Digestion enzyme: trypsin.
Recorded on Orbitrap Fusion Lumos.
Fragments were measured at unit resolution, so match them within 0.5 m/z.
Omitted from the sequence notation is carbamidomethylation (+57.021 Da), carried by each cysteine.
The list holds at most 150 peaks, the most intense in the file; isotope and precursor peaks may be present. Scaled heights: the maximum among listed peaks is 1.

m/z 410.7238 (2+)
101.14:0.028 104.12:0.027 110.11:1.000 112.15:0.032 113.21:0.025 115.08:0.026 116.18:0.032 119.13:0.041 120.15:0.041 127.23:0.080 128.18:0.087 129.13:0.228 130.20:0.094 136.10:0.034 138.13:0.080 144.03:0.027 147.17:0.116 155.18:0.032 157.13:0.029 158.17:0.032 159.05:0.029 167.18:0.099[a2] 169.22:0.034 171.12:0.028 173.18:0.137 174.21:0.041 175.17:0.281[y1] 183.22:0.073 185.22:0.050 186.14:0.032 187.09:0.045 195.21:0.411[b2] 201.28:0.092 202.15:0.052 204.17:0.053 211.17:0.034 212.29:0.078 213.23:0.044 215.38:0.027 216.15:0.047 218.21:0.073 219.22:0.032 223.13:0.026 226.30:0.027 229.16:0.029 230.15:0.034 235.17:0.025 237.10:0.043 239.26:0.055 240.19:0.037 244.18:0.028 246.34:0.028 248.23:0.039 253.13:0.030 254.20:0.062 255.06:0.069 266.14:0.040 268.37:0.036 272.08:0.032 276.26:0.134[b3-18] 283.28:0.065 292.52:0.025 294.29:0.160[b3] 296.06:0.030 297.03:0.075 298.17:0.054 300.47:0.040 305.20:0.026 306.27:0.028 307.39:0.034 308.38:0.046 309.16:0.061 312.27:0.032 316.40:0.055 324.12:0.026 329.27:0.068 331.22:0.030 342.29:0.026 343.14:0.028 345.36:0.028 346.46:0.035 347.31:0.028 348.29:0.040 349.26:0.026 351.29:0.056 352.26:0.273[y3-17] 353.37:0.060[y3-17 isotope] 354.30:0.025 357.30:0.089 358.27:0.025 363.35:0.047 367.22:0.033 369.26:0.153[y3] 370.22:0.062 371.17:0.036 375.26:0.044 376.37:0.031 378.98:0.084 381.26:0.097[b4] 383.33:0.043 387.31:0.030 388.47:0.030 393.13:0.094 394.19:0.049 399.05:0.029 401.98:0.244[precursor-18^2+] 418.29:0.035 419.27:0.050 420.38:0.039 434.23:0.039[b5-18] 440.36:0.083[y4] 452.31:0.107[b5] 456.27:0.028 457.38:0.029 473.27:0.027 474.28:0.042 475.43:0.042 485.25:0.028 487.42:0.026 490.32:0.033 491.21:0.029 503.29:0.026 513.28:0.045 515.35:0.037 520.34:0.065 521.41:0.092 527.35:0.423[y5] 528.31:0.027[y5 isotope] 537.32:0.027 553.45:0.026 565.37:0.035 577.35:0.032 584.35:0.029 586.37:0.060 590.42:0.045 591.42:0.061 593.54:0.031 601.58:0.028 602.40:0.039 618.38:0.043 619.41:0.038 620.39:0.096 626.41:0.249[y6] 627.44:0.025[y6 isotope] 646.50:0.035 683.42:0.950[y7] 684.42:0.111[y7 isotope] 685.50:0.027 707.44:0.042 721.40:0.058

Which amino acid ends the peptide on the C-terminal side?
Arginine, i.e. R.

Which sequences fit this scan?
HGVSAPPR (prob. 99%)

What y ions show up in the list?
y1, y3, y4, y5, y6 and y7.

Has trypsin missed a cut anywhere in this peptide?
Missed sites: 0.

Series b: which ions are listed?
b2, b3, b4 and b5.